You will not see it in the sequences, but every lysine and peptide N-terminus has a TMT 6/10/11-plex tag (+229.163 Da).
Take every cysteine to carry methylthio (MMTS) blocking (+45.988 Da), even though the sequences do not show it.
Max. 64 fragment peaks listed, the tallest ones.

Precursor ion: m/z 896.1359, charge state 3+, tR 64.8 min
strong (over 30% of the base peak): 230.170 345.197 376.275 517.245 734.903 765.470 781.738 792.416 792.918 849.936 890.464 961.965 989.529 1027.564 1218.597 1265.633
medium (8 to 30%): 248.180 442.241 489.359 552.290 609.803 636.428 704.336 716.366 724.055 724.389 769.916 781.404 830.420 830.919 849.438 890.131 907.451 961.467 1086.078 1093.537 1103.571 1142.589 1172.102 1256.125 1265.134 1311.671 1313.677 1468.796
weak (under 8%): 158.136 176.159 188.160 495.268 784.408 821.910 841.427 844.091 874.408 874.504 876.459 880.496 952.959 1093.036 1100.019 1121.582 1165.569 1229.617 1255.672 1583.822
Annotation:
y1 +K: 376.275
y2 +L: 489.359
y3 +F: 636.428
y4 +E: 765.470
y5 +D: 880.496
y6 +F: 1027.564
y7 +D: 1142.589
y8 +I: 1255.672
y10 +GR: 1468.796
y10^2: 734.903
y11 +D: 1583.822
y11^2: 792.416
y12^2 +N: 849.438
y14^3 +KN(deam): 724.055
y16^3 +GD: 781.404
b1 +D: 345.197
b3 +GD: 517.245
b4 +K: 874.504
b5 +N(deam): 989.529
b5^2: 495.268
b6 +N: 1103.571
b6^2: 552.290
b7 +D: 1218.597
b7^2: 609.803
b9^2 +GR: 716.366
b11^2 +ID: 830.420
b13^2 +FD: 961.467
b11-17^2: 821.910
b13-17^2: 952.959
precursor-18^3: 890.131
precursor-17^3: 890.464
DGRI internal: 442.241
whole tag: 230.170
y14^3 iso1: 724.389
y11^2 iso1: 792.918
b11^2 iso1: 830.919
y12^2 iso1: 849.936
ID: DGDKN(deam)NDGRIDFDEFLK
Confidence in the match: near certain
Next best: -
Modifications: deamidation on N5 | Chemical formula: C109[13C]12H187N26[15N]3O39 | Error: +0.2 ppm | Explained intensity: 73% | Bonds covered: 14 of 16 | Organism: Mus musculus

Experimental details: Sample species: Mus musculus. Digested with trypsin. MS instrument: Orbitrap Fusion Lumos.